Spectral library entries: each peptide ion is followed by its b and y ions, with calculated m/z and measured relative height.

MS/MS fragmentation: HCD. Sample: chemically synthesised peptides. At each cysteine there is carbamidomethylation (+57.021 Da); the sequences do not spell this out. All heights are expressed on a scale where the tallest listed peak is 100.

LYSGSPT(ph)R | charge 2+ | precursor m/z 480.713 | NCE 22
- 175.12 (2) y1
- 277.15 (41) b2
- 342.64 (1) y6^2
- 364.19 (6) b3
- 424.17 (3) y7^2
- 453.19 (3) y3
- 508.24 (1) b5
- 540.22 (3) y4
- 597.24 (9) y5
- 684.27 (100) y6
- 847.33 (13) y7

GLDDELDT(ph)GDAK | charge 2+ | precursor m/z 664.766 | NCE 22
- 147.11 (12) y1
- 171.11 (37) b2
- 218.15 (18) y2
- 286.14 (22) b3
- 390.20 (10) y4
- 401.17 (14) b4
- 530.21 (29) b5
- 571.21 (14) y5
- 579.71 (38) y10^2
- 643.29 (28) b6
- 686.24 (44) y6
- 758.32 (11) b7
- 799.32 (63) y7
- 928.37 (22) y8
- 1043.39 (47) y9
- 1158.42 (100) y10

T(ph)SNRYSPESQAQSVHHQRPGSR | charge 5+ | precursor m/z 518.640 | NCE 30
- 175.12 (5) y1
- 325.51 (7) y8^3
- 350.70 (8) y6^2
- 416.23 (6) y4
- 419.23 (21) y7^2
- 430.23 (9) y11^3
- 453.90 (31) y12^3
- 487.76 (43) y8^2
- 496.59 (10) y13^3
- 525.60 (72) y14^3
- 537.29 (16) y9^2
- 568.62 (18) y15^3
- 580.81 (86) y10^2
- 600.97 (100) y16^3
- 644.83 (54) y11^2
- 680.35 (99) y12^2
- 736.37 (7) y19^3
- 744.38 (17) y13^2
- 787.90 (43) y14^2
- 852.42 (25) y15^2

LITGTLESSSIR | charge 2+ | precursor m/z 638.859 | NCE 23
- 175.12 (3) y1
- 227.18 (53) b2
- 288.20 (2) y2
- 328.22 (15) b3
- 375.24 (4) y3
- 385.24 (3) b4
- 446.74 (2) y8^2
- 462.27 (7) y4
- 486.29 (9) b5
- 525.77 (65) y10^2
- 549.30 (19) y5
- 582.32 (7) y11^2
- 599.38 (6) b6
- 678.34 (34) y6
- 728.42 (4) b7
- 791.43 (22) y7
- 815.45 (1) b8
- 892.47 (11) y8
- 949.49 (30) y9
- 1050.54 (100) y10
- 1163.63 (2) y11

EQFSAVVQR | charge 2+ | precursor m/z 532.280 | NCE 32
- 175.12 (21) y1
- 258.11 (22) b2
- 303.18 (14) y2
- 402.25 (39) y3
- 405.18 (2) b3
- 501.31 (42) y4
- 572.35 (49) y5
- 659.38 (91) y6
- 806.45 (100) y7

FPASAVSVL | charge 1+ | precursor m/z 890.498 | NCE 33
- 231.17 (4) y2
- 245.13 (62) b2
- 316.17 (62) b3
- 403.20 (50) b4
- 474.23 (100) b5
- 573.30 (58) b6
- 660.34 (29) b7
- 743.43 (5) y8
- 759.40 (8) b8

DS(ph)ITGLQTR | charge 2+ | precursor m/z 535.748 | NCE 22
- 175.12 (3) y1
- 276.17 (7) y2
- 283.03 (6) b2
- 338.19 (3) y6^2
- 394.73 (2) y7^2
- 396.12 (2) b3
- 404.23 (17) y3
- 497.16 (4) b4
- 517.31 (8) y4
- 574.33 (53) y5
- 675.38 (100) y6
- 788.46 (7) y7

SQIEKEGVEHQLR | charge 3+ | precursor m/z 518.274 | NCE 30
- 175.12 (5) y1
- 216.10 (44) b2
- 277.16 (9) y4^2
- 288.20 (4) y2
- 329.18 (4) b3
- 416.26 (10) y3
- 419.73 (6) y7^2
- 458.22 (3) b4
- 484.25 (6) y8^2
- 548.30 (38) y9^2
- 553.32 (17) y4
- 569.28 (1) b10^2
- 612.82 (47) y10^2
- 669.36 (100) y11^2
- 682.36 (14) y5
- 772.38 (3) b7
- 838.45 (14) y7
- 967.50 (14) y8

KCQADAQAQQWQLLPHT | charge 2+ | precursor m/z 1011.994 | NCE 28
- 257.12 (15) y2
- 289.13 (5) b2
- 354.18 (100) y3
- 467.26 (12) y4
- 488.23 (2) b4
- 580.35 (5) y5
- 603.26 (11) b5
- 674.29 (5) b6
- 708.40 (4) y6
- 722.33 (7) b12^2
- 778.87 (5) b13^2
- 802.35 (8) b7
- 835.41 (3) b14^2
- 873.39 (6) b8
- 894.48 (6) y7
- 947.95 (2) y16^2
- 952.47 (9) b16^2
- 1001.45 (6) b9
- 1022.54 (3) y8
- 1129.51 (6) b10
- 1150.60 (3) y9
- 1221.64 (6) y10
- 1315.58 (4) b11
- 1349.70 (2) y11
- 1420.73 (2) y12
- 1556.73 (2) b13
- 1669.81 (4) b14

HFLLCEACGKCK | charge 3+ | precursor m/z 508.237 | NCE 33
- 147.11 (16) y1
- 246.63 (3) y4^2
- 285.13 (74) b2
- 307.14 (44) y2
- 326.65 (19) y5^2
- 336.17 (6) b5^2
- 362.17 (19) y6^2
- 398.22 (54) b3
- 435.24 (11) y3
- 492.26 (56) y4
- 506.70 (28) y8^2
- 511.30 (100) b4
- 563.25 (19) y9^2
- 619.79 (13) y10^2
- 652.29 (82) y5
- 671.33 (43) b5
- 693.32 (19) y11^2
- 723.33 (60) y6
- 800.38 (41) b6
- 852.37 (31) y7
- 871.41 (13) b7
- 1012.40 (33) y8
- 1125.48 (13) y9

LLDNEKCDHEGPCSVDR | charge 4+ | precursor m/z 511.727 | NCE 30
- 175.12 (27) y1
- 195.11 (3) y3^2
- 227.18 (21) b2
- 238.63 (2) y4^2
- 290.15 (38) y2
- 342.20 (5) b3
- 367.17 (8) y6^2
- 389.21 (38) y3
- 437.86 (2) b11^3
- 470.21 (2) b12^3
- 476.25 (100) y4
- 487.21 (6) y12^3
- 528.73 (4) y9^2
- 530.22 (2) y13^3
- 552.56 (1) b14^3
- 568.24 (1) y14^3
- 586.24 (3) y10^2
- 606.58 (15) y15^3
- 627.77 (4) b10^2
- 636.28 (15) y5
- 644.27 (12) y16^3
- 656.29 (24) b11^2
- 666.26 (17) y11^2
- 704.81 (5) b12^2
- 733.33 (6) y6
- 784.83 (3) b13^2
- 790.35 (9) y7
- 851.85 (3) y14^2
- 909.36 (5) y15^2
- 919.39 (3) y8

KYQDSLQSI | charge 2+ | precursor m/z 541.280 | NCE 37
- 132.10 (81) y1
- 219.13 (100) y2
- 292.17 (9) b2
- 311.65 (2) b5^2
- 347.19 (2) y3
- 420.22 (22) b3
- 535.25 (29) b4
- 622.28 (46) b5
- 735.37 (45) b6
- 863.43 (13) b7
- 950.46 (3) b8

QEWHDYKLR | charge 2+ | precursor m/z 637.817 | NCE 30
- 175.12 (54) y1
- 258.11 (35) b2
- 288.20 (18) y2
- 416.23 (55) y6^2
- 416.30 (15) y3
- 509.27 (60) y7^2
- 573.79 (15) y8^2
- 579.36 (72) y4
- 694.39 (100) y5
- 831.45 (91) y6
- 1017.53 (75) y7

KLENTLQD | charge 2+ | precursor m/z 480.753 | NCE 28
- 134.04 (34) y1
- 242.19 (4) b2
- 262.10 (46) y2
- 293.66 (10) b5^2
- 350.21 (7) b6^2
- 371.23 (12) b3
- 485.27 (9) b4
- 586.32 (100) b5
- 699.40 (94) b6
- 827.46 (18) b7